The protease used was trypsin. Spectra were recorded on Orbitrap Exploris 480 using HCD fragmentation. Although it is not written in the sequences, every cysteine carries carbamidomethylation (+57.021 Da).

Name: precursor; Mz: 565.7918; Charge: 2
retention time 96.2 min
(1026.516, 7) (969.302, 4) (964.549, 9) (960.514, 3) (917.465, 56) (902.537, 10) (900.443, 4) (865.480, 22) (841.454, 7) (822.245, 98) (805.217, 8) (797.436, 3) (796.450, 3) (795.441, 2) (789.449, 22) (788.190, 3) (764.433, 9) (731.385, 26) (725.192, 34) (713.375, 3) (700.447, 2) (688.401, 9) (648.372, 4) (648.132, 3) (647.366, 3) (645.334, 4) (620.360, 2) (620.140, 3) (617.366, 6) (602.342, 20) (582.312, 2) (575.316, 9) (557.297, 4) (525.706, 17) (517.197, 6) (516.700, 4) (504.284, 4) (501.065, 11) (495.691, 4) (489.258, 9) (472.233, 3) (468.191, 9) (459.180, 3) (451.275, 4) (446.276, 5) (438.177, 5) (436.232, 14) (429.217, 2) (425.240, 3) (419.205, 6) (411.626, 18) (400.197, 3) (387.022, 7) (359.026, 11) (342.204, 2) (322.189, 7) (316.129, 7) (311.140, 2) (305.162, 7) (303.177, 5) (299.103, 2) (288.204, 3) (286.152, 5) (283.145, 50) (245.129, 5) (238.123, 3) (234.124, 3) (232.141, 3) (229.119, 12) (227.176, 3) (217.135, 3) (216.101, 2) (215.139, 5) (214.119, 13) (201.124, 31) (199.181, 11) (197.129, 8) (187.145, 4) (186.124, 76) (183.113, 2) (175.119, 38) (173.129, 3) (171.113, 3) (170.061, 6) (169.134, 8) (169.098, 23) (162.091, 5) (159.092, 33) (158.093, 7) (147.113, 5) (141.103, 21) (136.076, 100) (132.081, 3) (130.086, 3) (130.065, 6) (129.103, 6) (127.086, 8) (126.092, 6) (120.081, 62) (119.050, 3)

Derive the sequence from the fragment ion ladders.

For precursor m/z 565.7918 and charge 2+: neutral mass 1129.569 Da.

y fragments, read from the C-terminus, starting with one water and one proton (19.018):
y1 175.119: +156.101 = R
y2 303.177: +128.058 = Q
y3 489.258: +186.081 = W
y4 602.342: +113.084 = L/I
y5 731.385: +129.043 = E
y6 917.465: +186.080 = W
Difference between MH+ and the last y ion: 213.11 = tentatively G + R, or N + V, order unknown

b series (read from the N-terminus; start 1.007, a proton):
b2 214.119: +213.112 = tentatively G + R, or N + V, order unknown
b3 400.197: +186.078 = W

These steps get as far as <gap 213.112>WELWQR, leaving the gaps open. Mass does not tell L from I, so L stands for either.

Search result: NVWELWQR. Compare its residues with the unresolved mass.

The gap of 213.112 is NV, calculated 213.111.
Its calculated mass is 1129.567 Da, and the precursor gives 1129.569.

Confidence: 0.99
Peaks accounted for:
158.093 y1-NH3
159.092 W immonium
175.119 y1
186.124 a2
214.119 b2
286.152 y2-NH3
303.177 y2
400.197 b3
429.217 int(WEL)
472.233 y3-NH3
489.258 y3
602.342 y4
713.375 y5-H2O
731.385 y5
900.443 y6-NH3
917.465 y6
Likely also present: DIITLETLGR/2 at m/z 565.83, with b2 229.119, y2 232.141, b3 342.204, y4 446.276, y5 575.316, y6 688.401, y7 789.449, y8 902.537